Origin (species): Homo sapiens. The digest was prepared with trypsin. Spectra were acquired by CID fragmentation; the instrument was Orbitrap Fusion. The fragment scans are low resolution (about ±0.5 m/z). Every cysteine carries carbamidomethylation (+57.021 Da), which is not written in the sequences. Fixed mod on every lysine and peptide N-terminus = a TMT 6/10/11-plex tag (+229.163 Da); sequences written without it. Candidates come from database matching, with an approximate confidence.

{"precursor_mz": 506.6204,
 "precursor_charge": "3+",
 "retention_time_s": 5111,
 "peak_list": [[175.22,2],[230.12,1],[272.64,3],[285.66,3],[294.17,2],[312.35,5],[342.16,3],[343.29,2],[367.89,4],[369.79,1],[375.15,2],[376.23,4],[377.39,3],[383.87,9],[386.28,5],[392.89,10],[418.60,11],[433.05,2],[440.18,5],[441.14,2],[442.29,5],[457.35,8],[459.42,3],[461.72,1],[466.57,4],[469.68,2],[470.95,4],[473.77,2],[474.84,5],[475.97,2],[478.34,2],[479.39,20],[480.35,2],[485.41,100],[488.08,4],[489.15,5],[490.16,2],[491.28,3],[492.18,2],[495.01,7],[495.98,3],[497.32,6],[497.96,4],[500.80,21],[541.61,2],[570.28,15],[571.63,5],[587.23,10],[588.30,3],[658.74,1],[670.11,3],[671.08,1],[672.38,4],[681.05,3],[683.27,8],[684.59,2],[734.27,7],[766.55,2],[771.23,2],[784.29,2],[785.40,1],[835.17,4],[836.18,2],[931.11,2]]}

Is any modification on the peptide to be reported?
Yes, namely oxidation on M6.

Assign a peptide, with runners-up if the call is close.
VLQLTM[+15.9949]FQHR
Confidence: 98%

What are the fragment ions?
383.87 b5-H2O++
392.89 b5++
418.60 y6++
440.18 y3
441.14 y3 M+1
442.29 b2
474.84 y7++
500.80 prec-H2O+++
570.28 b3
587.23 y4
588.30 y4 M+1
672.38 b9++
683.27 b4
734.27 y5

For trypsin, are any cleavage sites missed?
None present.

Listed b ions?
b2, b3, b4, b5 and b9.

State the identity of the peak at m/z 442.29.
At m/z 442.29: b2, corresponding to the first 2 residues (VL), charge 1+.

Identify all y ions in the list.
y3, y4, y5, y6 and y7.